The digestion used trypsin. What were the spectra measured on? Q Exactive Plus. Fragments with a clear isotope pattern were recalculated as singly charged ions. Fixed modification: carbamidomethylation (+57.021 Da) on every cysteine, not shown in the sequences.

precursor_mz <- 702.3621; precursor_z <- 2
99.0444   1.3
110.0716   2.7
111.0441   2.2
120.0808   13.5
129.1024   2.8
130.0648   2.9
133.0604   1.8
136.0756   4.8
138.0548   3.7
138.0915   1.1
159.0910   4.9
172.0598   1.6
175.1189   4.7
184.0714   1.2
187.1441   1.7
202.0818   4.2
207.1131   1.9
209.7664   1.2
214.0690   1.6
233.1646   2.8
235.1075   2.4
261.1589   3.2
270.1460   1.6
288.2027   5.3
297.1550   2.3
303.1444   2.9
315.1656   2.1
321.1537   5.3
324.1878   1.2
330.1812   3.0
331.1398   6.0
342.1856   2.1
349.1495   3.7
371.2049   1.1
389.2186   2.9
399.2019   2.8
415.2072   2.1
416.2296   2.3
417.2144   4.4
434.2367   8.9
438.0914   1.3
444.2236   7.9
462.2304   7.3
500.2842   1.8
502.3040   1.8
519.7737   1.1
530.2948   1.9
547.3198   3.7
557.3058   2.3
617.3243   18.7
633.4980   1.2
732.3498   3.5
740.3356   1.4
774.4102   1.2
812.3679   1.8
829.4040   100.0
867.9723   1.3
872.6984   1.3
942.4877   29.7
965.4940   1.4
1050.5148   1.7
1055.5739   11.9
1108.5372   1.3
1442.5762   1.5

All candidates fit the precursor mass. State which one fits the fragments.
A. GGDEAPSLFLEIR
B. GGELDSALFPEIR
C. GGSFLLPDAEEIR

Answer C: GGSFLLPDAEEIR. Series b and y, matched ions: 2 for A, 2 for B and 11 for C.

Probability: 99%
Ions assigned: {"imm F": 120.0808, "y1": 175.1189, "b3-H2O": 184.0714, "b3": 202.0818, "internal SF-CO": 207.1131, "internal FL-CO": 233.1646, "internal SF": 235.1075, "internal FL": 261.1589, "y2": 288.2027, "a4": 321.1537, "b4-H2O": 331.1398, "b4": 349.1495, "y7^2": 415.2072, "a5": 434.2367, "b5-H2O": 444.2236, "b5": 462.2304, "y9-NH3^2": 519.7737, "b6-H2O": 557.3058, "y5": 617.3243, "y6": 732.3498, "y7": 829.4040, "y8": 942.4877, "y9": 1055.5739}